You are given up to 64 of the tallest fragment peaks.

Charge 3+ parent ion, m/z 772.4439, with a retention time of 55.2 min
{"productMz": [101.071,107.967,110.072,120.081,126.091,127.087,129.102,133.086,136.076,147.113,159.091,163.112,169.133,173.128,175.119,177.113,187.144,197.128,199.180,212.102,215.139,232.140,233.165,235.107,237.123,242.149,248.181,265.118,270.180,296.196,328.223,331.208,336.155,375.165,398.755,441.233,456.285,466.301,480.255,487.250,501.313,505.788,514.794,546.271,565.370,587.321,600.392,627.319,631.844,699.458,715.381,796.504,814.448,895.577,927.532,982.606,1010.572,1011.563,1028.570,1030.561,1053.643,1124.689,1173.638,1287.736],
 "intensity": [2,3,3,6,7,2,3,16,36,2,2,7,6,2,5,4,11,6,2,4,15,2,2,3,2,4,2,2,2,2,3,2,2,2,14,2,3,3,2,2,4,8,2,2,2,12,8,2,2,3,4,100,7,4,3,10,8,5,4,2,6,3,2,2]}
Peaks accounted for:
Imm-Q 101.071
Imm-K(ac)-NH3 126.091
Imm-Y 136.076
y1 175.119
a2 187.144
b2-H2O 197.128
b2 215.139
y2 232.140
int YA 235.107
int TY-CO 237.123
int LQ 242.149
int TY 265.118
int VK(+42.01) 270.180
int VPV 296.196
b3 328.223
y3 331.208
int TYA 336.155
y7(2+) 398.755
b4 456.285
int PVVK(+42.01) 466.301
y4 501.313
int PVVK(+42.01)V 565.370
b5 587.321
b6-NH3 627.319
y6 699.458
b7 715.381
y7 796.504
b8 814.448
y8 895.577
b9 927.532
y9 982.606
b10-H2O 1010.572
b10-NH3 1011.563
b10 1028.570
y10 1053.643
y11 1124.689
b11-H2O 1173.638
y12 1287.736
Sequence: TLLQMGAVLTYAASVPVVK(+42.01)VGR [0.99]
Modified residues: acetylation on K19
Formula: C105H179N27O29S
Monoisotopic mass: 2314.3083 Da
Precursor error: +0.7 ppm
Backbone bonds with an ion: 18 of 21
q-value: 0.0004
Organism: Streptomyces coelicolor
Observed mass: 2314.310 Da
Order not shown by the fragments: T1-L2, G6-A7

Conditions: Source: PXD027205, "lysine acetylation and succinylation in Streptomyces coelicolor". This sample is of Streptomyces coelicolor origin. Sample details: strain: M145; material: mycelium cells; medium: TSB with 50 mM glucose; time: log phase, 2 days. Protease used: trypsin. MS instrument: Q Exactive HF-X | fragmentation: HCD.